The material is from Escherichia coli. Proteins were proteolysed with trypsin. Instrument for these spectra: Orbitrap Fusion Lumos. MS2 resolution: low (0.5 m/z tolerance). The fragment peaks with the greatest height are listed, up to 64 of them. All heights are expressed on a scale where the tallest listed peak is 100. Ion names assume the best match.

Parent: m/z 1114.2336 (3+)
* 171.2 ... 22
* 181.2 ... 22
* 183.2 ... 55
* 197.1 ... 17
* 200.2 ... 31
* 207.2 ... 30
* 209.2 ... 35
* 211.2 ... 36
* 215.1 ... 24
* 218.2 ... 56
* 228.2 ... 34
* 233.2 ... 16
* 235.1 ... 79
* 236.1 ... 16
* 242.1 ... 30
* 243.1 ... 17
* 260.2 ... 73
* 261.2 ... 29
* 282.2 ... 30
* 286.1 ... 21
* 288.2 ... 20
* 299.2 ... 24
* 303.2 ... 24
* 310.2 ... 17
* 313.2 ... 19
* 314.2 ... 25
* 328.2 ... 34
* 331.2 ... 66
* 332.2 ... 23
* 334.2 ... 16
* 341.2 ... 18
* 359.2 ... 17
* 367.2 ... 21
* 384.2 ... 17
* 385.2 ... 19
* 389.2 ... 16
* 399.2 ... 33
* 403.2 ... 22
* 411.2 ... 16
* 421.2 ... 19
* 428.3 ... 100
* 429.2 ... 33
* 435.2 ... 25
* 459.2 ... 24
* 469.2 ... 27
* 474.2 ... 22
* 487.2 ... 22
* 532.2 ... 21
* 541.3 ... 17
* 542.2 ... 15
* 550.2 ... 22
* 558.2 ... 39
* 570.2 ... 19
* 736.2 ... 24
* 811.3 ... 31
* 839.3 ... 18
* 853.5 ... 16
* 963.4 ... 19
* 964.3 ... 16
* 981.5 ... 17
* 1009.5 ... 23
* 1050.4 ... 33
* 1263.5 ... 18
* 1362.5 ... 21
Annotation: 218.2 -> y2, 428.3 -> y4, 541.3 -> y5, 853.5 -> y9, 260.2 -> b3, 487.2 -> b6, 200.2 -> y2-H2O, 314.2 -> y3-NH3, 242.1 -> b3-H2O, 469.2 -> b6-H2O, 303.2 -> a4, 313.2 -> b4-H2O or y3-H2O, 331.2 -> b4 or y3, 429.2 -> y4 13C
Proposed peptide: AGMAVGLAGLFIEAHPDPEHAKC[Carbamidomethyl]DGPSALPLAK 90%
Monoisotopic mass: 3339.6744 Da; Precursor mass error: +1.4 ppm; Bonds covered: 6 of 32; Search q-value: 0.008; Protein match: 2-dehydro-3-deoxyphosphooctonate aldolase (kdsA, Q8XDE7); Residues: 227-259; Observed mass: 3339.679 Da